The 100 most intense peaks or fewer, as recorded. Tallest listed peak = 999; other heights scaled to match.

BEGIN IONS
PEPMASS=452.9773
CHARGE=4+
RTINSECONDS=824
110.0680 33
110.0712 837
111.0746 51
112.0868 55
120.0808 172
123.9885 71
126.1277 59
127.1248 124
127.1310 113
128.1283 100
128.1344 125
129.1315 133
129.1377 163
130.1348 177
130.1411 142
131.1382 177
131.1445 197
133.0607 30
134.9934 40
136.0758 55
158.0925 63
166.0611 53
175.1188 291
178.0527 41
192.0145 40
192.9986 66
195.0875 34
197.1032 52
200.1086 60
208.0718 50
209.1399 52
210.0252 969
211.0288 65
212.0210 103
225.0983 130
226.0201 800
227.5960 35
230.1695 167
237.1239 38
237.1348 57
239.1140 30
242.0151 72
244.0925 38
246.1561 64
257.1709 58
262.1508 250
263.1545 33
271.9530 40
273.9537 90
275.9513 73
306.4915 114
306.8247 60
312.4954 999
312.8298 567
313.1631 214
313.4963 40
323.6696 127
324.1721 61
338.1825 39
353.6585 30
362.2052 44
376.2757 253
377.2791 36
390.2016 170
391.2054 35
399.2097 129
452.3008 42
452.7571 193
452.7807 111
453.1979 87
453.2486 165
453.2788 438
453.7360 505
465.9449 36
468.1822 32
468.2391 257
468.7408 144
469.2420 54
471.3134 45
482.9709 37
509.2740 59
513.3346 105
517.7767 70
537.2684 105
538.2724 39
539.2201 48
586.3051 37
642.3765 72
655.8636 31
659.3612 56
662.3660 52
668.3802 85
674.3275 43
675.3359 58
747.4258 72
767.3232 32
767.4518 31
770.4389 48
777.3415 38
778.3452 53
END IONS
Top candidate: SHDQAVHTYQEHK(+229.16)
Match confidence: secure, 99%
Competing matches: none in contention
Chemical formula: C75[13C]4H118N23[15N]O25
Share of listed intensity explained: 28%
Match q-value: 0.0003
Protein: Leukotriene A-4 hydrolase (Lta4h, P24527)
Residues: 581-593
Taxon: Mus musculus
Order not fixed by the main ion series: S1-H2, D3-Q4, T8-Y9
Identified fragments: 110.0712 -> imm H | 111.0746 -> imm H+i | 126.1277 -> tag reporter | 127.1248 -> tag reporter | 127.1310 -> tag reporter | 128.1283 -> tag reporter | 128.1344 -> tag reporter | 129.1315 -> tag reporter | 129.1377 -> tag reporter | 130.1348 -> tag reporter | 130.1411 -> tag reporter | 131.1382 -> tag reporter | 131.1445 -> tag reporter | 136.0758 -> imm Y | 197.1032 -> a2 | 225.0983 -> b2 | 230.1695 -> whole tag | 257.1709 -> y2^2 | 338.1825 -> internal VHT | 376.2757 -> y1 | 377.2791 -> y1+i | 468.1822 -> b4 | 513.3346 -> y2 | 517.7767 -> y6^2 | 539.2201 -> b5 | 586.3051 -> y7^2 | 642.3765 -> y3 | 770.4389 -> y4

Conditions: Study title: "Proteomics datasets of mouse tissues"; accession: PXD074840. Organism(s): Mus musculus. Sample details: strain: C57BL/6N; sex: male and female mixed in TMT set. Proteins were subjected to digestion with trypsin. Run on Orbitrap Exploris 240, fragmented with HCD.